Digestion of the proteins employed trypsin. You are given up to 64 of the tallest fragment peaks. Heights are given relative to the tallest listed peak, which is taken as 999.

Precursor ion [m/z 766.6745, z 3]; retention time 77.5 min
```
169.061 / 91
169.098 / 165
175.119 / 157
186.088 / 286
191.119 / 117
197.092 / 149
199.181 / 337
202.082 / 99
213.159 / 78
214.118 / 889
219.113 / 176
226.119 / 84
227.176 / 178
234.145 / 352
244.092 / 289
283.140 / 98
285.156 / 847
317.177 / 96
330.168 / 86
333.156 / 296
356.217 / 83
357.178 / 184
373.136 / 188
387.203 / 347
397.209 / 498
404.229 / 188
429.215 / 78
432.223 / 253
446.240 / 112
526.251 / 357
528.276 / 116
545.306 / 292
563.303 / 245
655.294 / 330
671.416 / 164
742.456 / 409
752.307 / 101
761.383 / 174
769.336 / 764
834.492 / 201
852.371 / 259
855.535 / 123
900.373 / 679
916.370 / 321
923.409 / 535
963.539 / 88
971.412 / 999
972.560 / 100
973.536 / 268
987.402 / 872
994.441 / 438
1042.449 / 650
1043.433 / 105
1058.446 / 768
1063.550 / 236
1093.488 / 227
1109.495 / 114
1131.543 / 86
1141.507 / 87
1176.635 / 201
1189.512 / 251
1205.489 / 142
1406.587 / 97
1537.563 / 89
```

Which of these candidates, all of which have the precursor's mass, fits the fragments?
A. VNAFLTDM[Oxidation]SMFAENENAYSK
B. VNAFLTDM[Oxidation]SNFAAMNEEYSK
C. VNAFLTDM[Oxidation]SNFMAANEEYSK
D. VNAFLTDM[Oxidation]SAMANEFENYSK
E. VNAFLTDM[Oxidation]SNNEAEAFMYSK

(B)

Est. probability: 95%
Fragment assignments:
m/z 186.09: int(NA)
m/z 191.12: int(AF-CO)
m/z 197.09: b2-NH3
m/z 202.08: int(SN)
m/z 214.12: b2
m/z 219.11: int(AF)
m/z 234.15: y2
m/z 244.09: int(NE)
m/z 285.16: b3
m/z 330.17: int(LTD)
m/z 333.16: int(NAF)
m/z 373.14: int(NEE)
m/z 397.21: y3
m/z 404.23: a4
m/z 432.22: b4
m/z 446.24: int(NAFL)
m/z 526.25: y4
m/z 528.28: b5-NH3
m/z 545.31: b5
m/z 655.29: y5
m/z 752.31: y6-NH3
m/z 761.38: b7
m/z 769.34: y6
m/z 900.37: y7
m/z 971.41: y8
m/z 1042.45: y9
m/z 1109.50: b10
m/z 1189.51: y10